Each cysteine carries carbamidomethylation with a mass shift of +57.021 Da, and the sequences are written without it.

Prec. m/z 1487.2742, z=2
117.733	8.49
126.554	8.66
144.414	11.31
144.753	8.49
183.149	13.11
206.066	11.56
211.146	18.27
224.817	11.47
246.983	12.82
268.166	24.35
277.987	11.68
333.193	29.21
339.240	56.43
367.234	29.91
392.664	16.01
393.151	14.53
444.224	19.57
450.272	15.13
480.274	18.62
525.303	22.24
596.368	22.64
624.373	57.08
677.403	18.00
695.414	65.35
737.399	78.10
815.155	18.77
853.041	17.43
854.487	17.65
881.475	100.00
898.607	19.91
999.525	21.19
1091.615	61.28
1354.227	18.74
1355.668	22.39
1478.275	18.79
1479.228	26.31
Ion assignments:
333.193	y2 +WK
737.399	y5 +YIQ
211.146	b2 +PL
268.166	b3 +G
367.234	b4 +V
525.303	b6 +TG
624.373	b7 +V
695.414	b8 +A
881.475	b10 +GE
1091.615	b12 +PL
444.224	y3-NH3
450.272	b5-H2O
677.403	b8-H2O
183.149	a2
339.240	a4
1478.275	parent-H2O^2
Peptide matches:
1) PLGVTGVAGEPLPVDSEKDIFDYIQWK - good
Calculated mass: 2972.5171 Da; Intensity explained: 66%; Source protein: DNA polymerase beta (POLB, P06746); Location: 300-326; Order not fixed by the main ion series: P1-L2, T5-G6, G9-E10, P11-L12, P13-D22, Y23-Q25, W26-K27

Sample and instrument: The analysed material came from Homo sapiens. Proteins were cut into peptides with trypsin. The peptide ions were fragmented by HCD.